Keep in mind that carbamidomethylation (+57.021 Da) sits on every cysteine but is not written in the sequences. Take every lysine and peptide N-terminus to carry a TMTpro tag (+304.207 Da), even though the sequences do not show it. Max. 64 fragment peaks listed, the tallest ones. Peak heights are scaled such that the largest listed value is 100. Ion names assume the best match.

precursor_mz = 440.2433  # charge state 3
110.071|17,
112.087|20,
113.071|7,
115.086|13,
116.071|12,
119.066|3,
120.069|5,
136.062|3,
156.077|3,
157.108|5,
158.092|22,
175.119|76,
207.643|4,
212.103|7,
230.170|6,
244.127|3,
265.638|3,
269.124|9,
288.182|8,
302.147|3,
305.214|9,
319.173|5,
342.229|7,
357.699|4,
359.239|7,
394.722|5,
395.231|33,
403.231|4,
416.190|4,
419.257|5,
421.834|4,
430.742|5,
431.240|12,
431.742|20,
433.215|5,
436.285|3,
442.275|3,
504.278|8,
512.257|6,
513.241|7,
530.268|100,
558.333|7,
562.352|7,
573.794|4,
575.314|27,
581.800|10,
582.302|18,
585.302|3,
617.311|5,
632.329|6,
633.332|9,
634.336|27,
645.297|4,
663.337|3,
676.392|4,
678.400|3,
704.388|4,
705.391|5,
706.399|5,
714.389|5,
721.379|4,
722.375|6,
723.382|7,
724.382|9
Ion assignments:
175.119 y1 +R
319.173 y3 +GS
433.215 y4 +N
530.268 y5 +P
265.638 y5^2+
645.297 y6 +D
419.257 b1 +N
288.182 b2^2+ +R
395.231 b4^2+ +VD
157.108 y1-18
158.092 y1-17
302.147 y3-17
416.190 y4-17
512.257 y5-18
513.241 y5-17
558.333 b2-17
212.103 internal PN
269.124 internal PNG
112.087 R-17 immonium
305.214 tag ion
Rank 1: NRVDPNGSR
Reliability: 99%
PTMs: only the fixed ones
Molecular formula: C47[13C]7H92N18[15N]2O18
Error: +0.5 ppm
Explained intensity: 51%
Cleavages seen: 7 of 8
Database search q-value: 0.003
From protein: DNA damage-binding protein 1 (DDB1, Q16531)
Residues: 262-270
Organism: Homo sapiens
Precursor neutral mass: 1317.708 Da
Specificity: one end was not made by the enzyme
Residues the ladder does not order: G7-S8

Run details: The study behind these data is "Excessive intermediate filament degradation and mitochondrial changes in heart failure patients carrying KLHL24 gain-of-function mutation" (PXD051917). Species: Homo sapiens. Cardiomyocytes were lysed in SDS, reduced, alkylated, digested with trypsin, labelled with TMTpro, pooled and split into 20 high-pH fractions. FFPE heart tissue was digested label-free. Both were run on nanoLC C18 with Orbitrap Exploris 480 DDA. enzyme=trypsin. Measured on Orbitrap Exploris 480 (HCD).